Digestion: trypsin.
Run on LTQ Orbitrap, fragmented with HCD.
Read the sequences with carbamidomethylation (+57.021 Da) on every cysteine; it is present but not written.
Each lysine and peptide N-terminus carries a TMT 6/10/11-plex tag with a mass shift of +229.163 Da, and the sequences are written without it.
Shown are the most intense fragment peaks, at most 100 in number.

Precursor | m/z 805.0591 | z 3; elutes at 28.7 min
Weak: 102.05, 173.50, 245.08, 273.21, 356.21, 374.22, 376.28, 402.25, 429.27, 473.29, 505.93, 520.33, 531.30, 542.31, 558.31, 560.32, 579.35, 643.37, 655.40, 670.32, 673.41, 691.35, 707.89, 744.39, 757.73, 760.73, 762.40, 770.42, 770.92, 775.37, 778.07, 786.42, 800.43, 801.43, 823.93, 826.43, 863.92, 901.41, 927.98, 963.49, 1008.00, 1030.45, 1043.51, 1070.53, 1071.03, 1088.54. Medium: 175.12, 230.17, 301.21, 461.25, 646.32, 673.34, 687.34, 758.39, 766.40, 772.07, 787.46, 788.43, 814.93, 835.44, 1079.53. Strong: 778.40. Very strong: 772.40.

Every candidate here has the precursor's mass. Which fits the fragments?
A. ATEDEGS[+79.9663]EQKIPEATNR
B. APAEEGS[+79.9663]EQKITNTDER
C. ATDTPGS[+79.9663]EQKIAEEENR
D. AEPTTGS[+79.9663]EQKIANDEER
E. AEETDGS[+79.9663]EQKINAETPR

ATEDEGS[+79.9663]EQKIPEATNR (A). Count the b and y ions that match: 13 for A, 2 for B, 4 for C, 3 for D and 9 for E.

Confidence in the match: 0.99
Peak assignments:
precursor-H3PO4^3+	772.40
y6	687.34
intact tag	230.17
b4	646.32
b10-H3PO4^2+	758.39
b11-H3PO4^2+	814.93
y13-H3PO4^2+	835.44
b1	301.21
y4	461.25
y1	175.12
y12-H3PO4^2+	770.92
b13-H3PO4^2+	927.98
y10^2+	707.89
y9^2+	643.37
y7	800.43
b5	775.37
b7-H3PO4	901.41
a1	273.21
y16-H3PO4^2+	1008.00
y6-NH3	670.32
b3	531.30
b8-H3PO4	1030.45
y8^2+	579.35
E immonium	102.05
b11^2+	863.92
b14-H3PO4^2+	963.49
ED internal	245.08
b2	402.25